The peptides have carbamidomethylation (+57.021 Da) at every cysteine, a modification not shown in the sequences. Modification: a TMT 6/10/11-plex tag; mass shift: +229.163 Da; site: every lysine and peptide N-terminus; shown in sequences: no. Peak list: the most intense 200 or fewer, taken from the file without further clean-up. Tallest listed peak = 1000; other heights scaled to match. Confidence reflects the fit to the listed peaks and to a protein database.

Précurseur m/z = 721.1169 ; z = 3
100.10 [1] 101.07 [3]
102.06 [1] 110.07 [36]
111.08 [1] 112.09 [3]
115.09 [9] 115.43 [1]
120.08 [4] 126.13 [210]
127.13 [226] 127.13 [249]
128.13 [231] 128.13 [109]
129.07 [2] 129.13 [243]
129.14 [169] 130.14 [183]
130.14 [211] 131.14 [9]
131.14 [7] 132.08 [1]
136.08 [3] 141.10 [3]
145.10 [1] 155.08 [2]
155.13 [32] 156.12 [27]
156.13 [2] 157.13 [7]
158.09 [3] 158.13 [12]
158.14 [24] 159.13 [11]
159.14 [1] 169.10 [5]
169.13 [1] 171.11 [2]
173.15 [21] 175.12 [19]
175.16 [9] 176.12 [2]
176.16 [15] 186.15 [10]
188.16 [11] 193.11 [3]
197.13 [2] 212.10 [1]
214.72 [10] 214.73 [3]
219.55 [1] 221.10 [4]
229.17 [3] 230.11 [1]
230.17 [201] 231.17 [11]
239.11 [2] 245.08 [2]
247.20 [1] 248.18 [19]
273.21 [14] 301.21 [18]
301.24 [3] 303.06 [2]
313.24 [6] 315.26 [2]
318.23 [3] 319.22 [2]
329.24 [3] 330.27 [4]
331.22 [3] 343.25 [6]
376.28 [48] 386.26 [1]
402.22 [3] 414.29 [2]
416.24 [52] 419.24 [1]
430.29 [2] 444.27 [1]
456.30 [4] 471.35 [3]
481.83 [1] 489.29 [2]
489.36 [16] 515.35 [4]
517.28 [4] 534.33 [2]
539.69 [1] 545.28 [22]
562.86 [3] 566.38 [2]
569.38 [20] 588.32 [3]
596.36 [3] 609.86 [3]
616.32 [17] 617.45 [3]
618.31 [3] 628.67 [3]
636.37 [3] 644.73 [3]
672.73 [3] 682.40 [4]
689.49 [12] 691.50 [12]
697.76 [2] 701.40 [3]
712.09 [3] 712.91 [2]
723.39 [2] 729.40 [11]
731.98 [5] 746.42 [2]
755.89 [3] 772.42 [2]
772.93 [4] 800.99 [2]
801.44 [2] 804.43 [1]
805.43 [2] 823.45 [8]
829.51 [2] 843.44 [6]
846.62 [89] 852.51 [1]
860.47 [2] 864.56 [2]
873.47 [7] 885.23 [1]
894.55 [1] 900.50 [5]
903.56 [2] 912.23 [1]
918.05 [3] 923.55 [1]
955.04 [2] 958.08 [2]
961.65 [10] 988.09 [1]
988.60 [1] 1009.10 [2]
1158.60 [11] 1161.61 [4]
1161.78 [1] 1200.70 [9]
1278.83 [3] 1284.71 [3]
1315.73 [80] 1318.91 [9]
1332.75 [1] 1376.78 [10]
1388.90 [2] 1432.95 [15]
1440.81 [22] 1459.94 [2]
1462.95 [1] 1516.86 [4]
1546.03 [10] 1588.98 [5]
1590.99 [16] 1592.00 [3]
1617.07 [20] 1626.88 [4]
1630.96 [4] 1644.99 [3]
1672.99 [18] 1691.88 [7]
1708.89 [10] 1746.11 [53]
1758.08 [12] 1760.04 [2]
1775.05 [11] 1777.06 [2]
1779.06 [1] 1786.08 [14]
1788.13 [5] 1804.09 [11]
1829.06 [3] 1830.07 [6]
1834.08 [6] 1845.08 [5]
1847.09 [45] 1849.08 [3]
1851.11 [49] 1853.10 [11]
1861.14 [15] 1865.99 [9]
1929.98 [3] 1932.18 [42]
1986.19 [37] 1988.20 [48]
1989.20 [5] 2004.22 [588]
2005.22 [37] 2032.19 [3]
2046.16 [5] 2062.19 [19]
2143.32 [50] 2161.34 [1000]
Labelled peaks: 376.28 (y1 +K); 489.36 (y2 +I); 846.62 (y3 +K); 961.65 (y4 +D); 1318.91 (y5 +K); 1432.95 (y6 +N); 1546.03 (y7 +L); 1617.07 (y8 +A); 539.69 (y8+++); 1746.11 (y9 +E); 1861.14 (y10 +D); 301.21 (b1 +A); 416.24 (b2 +D); 545.28 (b3 +E); 616.32 (b4 +A); 729.40 (b5 +L); 843.44 (b6 +N); 1200.70 (b7 +K); 1315.73 (b8 +D); 1672.99 (b9 +K); 1786.08 (b10 +I); 471.35 (y2-H2O); 864.56 (y9-H2O++); 273.21 (a1); 517.28 (a3); 588.32 (a4); 701.40 (a5); 1644.99 (a9); 1758.08 (a10); 2161.34 (p); 102.06 (immonium E); 230.17 (tag ion); 126.13 (reporter ion); 127.13 (reporter ion); 127.13 (reporter ion); 128.13 (reporter ion); 128.13 (reporter ion); 129.13 (reporter ion); 129.14 (reporter ion); 130.14 (reporter ion); 130.14 (reporter ion); 131.14 (reporter ion); 131.14 (reporter ion); 231.17 (tag ion iso1)
Sequences that fit:
  ADEALNKDKIK [firm]
Modifications: only the fixed ones; Precursor mass error: -0.0 ppm; Explained intensity: 69%; Backbone bonds with an ion: 10 of 10; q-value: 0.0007; Protein: DNA mismatch repair protein Msh6 (MSH6, P52701); Position in protein: 179-189; Neutral mass: 2160.329 Da; Order not fixed by the main ion series: none

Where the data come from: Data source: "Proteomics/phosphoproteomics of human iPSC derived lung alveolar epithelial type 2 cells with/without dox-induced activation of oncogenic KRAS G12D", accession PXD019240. Taxon: Homo sapiens. Sample details: strain: iPSC line with NKX2-1 GFP and SFTPC tdTomato reporters; material: iPSC-derived alveolar epithelial type 2 cells; genotype: doxycycline-inducible KRAS G12D in AAVS1; extract: whole proteome; tmt mix: doxycycline vs vehicle. Enzymatic digestion was performed using trypsin. For these measurements the instrument was Q Exactive HF-X. These are deconvoluted peaks, so an ion of higher charge, the precursor included, can appear at its 1+ m/z.